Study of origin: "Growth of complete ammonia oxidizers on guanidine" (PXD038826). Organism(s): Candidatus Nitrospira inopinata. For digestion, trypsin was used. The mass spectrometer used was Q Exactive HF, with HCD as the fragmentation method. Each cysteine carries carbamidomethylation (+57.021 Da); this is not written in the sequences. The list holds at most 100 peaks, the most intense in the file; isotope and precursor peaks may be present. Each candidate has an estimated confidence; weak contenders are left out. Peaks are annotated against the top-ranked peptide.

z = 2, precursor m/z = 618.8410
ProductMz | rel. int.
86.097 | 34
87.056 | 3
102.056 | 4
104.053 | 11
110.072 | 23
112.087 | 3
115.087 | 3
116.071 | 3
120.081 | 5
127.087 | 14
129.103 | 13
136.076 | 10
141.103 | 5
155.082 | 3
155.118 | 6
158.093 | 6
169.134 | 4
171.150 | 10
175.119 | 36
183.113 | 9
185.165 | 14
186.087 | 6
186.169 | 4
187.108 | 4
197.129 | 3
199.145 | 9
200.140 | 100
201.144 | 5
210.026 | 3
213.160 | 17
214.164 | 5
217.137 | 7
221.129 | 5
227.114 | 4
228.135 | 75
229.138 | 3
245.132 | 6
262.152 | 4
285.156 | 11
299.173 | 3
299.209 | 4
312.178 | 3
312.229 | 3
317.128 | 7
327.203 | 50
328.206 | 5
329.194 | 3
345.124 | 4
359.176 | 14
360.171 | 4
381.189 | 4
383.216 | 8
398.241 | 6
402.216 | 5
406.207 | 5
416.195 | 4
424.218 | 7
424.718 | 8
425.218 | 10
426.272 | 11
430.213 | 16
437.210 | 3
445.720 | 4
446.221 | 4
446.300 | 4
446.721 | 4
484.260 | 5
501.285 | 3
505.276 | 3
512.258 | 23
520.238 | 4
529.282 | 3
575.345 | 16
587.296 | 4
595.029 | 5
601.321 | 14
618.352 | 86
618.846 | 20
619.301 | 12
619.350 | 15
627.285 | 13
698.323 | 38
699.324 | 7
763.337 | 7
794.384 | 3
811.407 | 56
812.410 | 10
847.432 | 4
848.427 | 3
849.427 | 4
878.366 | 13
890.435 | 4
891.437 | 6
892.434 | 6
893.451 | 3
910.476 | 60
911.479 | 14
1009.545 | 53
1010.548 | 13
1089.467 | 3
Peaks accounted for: 175.119 = y1; 312.178 = y2; 383.216 = y3; 512.258 = y4; 627.285 = y5; 698.323 = y6; 811.407 = y7; 406.207 = y7++; 910.476 = y8; 1009.545 = y9; 505.276 = y9++; 228.135 = b2; 327.203 = b3; 426.272 = b4; 158.093 = y1-NH3; 794.384 = y7-NH3; 893.451 = y8-NH3; 87.056 = a1; 200.140 = a2; 299.209 = a3; 171.150 = int. VV-CO; 185.165 = int. IV-CO; 199.145 = int. VV; 213.160 = int. IV; 312.229 = int. IVV; 86.097 = Imm-L/I; 102.056 = Imm-E; 110.072 = Imm-H; 112.087 = Imm-R-NH3; 186.169 = int. IV-CO 13C; 201.144 = a2 13C; 214.164 = int. IV 13C; 229.138 = b2 13C; 328.206 = b3 13C; 699.324 = y6 13C; 812.410 = y7 13C; 911.479 = y8 13C; 1010.548 = y9 13C
Top hit: NIVVIADEAHR - very high, 99%
Modifications: none; Monoisotopic mass: 1235.6622 Da; Matched intensity: 60%; Backbone bonds with an ion: 9 of 10; Protein: Type I restriction enzyme endonuclease subunit (NITINOP_2859, A0A0S4KTY4); Protein positions: 465-475; Organism: Candidatus Nitrospira; Neutral mass: 1235.667 Da